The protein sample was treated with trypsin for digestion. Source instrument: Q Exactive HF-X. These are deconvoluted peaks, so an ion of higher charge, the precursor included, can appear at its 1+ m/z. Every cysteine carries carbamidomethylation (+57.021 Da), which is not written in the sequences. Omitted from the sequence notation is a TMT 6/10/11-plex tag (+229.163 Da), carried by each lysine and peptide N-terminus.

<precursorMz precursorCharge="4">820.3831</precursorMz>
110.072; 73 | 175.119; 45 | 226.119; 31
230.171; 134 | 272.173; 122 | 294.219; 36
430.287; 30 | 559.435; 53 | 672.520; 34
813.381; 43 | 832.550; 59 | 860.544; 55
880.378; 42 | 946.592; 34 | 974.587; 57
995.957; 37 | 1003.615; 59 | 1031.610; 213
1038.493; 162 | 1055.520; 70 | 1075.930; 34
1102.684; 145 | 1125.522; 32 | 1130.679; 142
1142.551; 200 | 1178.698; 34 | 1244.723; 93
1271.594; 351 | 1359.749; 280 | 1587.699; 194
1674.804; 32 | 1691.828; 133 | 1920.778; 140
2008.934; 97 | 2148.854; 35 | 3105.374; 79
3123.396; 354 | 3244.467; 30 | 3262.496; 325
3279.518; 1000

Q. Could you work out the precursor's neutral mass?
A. First m/z − 1.00728, then × 4: 3277.503 Da.

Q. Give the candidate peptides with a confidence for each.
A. KLCNGVNDCGDNSDESPQQNCRPR
Confidence: confident
Could also be: none

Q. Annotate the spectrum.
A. 1271.59 y10, 1359.75 b8, 1031.61 b5, 1142.55 y9, 1587.70 y13, 1038.49 y8-NH3, 1102.68 a6, 1130.68 b6, 230.17 cleaved tag, 1691.83 b11, 272.17 y2, 1244.72 b7, 1055.52 y8, 1003.62 a5, 832.55 a3, 974.59 b4, 860.54 b3, 559.44 a1, 175.12 y1, 813.38 y6-NH3, 880.38 y15^2, 995.96 b14-NH3^2, 294.22 b1^2, 2148.85 y18, 672.52 a2, 946.59 a4, 1125.52 y9-NH3, 1674.80 b11-NH3, 226.12 int(PQ)